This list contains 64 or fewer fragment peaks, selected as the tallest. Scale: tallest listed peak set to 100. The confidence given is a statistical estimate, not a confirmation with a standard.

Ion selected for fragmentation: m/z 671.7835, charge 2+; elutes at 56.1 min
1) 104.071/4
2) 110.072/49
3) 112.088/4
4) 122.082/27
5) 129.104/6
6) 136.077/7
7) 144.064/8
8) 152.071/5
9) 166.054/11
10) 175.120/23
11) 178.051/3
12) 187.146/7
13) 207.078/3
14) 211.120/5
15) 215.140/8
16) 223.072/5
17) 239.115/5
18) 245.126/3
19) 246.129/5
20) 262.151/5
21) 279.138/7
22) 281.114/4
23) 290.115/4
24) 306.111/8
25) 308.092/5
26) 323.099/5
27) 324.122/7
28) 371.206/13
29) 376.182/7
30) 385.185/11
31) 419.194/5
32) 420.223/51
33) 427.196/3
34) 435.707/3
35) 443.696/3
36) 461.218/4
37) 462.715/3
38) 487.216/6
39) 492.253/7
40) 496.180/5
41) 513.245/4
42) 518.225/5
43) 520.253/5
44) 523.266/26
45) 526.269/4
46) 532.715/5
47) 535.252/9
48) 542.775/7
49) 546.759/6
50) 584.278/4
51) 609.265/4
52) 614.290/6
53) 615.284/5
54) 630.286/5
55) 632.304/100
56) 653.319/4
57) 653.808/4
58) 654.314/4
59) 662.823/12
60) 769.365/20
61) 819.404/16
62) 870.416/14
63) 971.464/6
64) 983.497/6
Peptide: no confident match
Neutral mass: 1341.552 Da

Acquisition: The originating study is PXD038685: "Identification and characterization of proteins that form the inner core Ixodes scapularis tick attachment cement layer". The study's record names Ixodes scapularis and Oryctolagus cuniculus. Recorded for this sample: extract: urea protein extract, trypsin digest. The protease here was trypsin. Instrument used: Q Exactive HF.